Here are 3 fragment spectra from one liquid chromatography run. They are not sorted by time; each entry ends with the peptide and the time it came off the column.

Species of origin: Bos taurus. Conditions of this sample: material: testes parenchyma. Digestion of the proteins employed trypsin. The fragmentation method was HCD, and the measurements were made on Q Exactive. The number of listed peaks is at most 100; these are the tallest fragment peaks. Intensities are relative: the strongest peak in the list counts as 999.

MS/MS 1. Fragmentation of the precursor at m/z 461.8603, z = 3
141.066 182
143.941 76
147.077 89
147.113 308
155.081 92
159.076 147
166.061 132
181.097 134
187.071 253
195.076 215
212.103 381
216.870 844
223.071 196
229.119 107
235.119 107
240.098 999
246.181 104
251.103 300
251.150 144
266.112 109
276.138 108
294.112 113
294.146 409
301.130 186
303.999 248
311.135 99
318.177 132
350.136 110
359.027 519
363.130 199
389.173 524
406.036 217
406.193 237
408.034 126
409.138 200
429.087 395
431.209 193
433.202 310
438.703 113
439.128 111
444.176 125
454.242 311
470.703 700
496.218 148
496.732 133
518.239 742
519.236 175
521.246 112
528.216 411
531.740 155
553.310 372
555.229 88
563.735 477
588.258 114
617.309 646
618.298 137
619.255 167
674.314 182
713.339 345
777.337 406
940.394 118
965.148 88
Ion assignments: 147.11 y1, 294.15 y2, 431.21 y3, 518.24 y4, 617.31 y5, 777.34 y6, 389.17 y6^2+, 940.39 y7, 470.70 y7^2+, 528.22 y8^2+, 563.74 y9^2+, 444.18 b4, 276.14 y2-H2O, 454.24 y4-CH4SO, 553.31 y5-CH4SO, 713.34 y6-CH4SO, 438.70 y7-CH4SO^2+, 496.22 y8-CH4SO^2+, 531.74 y9-CH4SO^2+, 555.23 y9-NH3^2+, 619.26 y10-NH3^2+, 240.10 b2-H2O, 311.14 b3-H2O, 159.08 int AD-CO, 187.07 int AD, 350.14 int ADY, 439.13 int DYC(+57.02)
Ranked matches:
#1 EQADYC(+57.02)VSHM(+15.99)K (firm)
Elution time: 18.5 minutes

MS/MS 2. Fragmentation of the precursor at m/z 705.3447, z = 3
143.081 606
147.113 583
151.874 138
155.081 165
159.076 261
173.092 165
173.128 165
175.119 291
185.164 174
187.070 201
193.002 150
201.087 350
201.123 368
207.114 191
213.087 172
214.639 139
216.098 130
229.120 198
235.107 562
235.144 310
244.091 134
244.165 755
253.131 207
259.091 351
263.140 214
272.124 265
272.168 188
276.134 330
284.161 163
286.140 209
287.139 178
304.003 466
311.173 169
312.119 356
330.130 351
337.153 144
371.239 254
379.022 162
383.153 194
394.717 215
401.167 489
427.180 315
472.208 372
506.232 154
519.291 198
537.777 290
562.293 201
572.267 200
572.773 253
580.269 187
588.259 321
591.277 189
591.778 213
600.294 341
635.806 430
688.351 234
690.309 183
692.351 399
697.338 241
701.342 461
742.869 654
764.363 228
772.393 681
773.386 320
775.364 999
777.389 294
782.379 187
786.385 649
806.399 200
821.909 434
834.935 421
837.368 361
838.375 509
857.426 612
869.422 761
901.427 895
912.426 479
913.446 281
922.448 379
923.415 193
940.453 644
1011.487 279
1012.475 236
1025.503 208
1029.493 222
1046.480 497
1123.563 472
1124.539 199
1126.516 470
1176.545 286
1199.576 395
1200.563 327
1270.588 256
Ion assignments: 147.11 y1, 775.36 y6, 912.43 y7, 1025.50 y8, 1199.58 y10, 600.29 y10^2+, 1270.59 y11, 635.81 y11^2+, 692.35 y12^2+, 742.87 y13^2+, 786.39 y14^2+, 821.91 y15^2+, 857.43 y16^2+, 143.08 b2, 272.12 b3, 401.17 b4, 472.21 b5, 591.28 y10-H2O^2+, 591.78 y10-NH3^2+, 777.39 y14-H2O^2+, 913.45 y17-NH3^2+, 383.15 b4-H2O, 312.12 int AEE-H2O, 330.13 int AEE
Ranked matches:
#1 AAEEAASTLASSIHPEQ(+0.98)C(+57.02)IK (good)
Elution time: 62.5 minutes

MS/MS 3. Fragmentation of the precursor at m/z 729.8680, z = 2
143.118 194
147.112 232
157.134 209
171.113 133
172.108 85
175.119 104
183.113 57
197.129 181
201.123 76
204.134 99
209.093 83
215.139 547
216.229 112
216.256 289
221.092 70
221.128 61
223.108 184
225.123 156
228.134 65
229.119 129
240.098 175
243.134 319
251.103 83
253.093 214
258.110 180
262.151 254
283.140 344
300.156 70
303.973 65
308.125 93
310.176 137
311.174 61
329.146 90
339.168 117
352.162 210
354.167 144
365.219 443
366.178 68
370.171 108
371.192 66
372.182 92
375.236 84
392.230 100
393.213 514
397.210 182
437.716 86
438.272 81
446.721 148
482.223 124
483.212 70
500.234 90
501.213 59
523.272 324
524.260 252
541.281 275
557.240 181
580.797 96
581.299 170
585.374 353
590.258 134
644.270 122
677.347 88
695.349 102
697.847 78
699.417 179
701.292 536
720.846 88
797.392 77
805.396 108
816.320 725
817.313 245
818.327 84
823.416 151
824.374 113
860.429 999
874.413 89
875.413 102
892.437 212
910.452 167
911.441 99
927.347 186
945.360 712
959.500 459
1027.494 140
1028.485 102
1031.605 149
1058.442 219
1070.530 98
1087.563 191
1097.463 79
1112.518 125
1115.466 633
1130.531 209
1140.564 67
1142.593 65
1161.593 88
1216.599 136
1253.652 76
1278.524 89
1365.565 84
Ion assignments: 175.12 y1, 262.15 y2, 375.24 y3, 585.37 y5, 860.43 y7, 959.50 y8, 1087.56 y9, 1216.60 y10, 243.13 b2, 500.23 b4, 1070.53 y9-NH3, 225.12 b2-H2O, 354.17 b3-H2O, 482.22 b4-H2O, 483.21 b4-NH3, 581.30 b5-H2O, 215.14 a2, 371.19 int LEQ
Ranked matches:
#1 ELEQVC(+57.02)N(+0.98)PIISR (firm)
Elution time: 62.4 minutes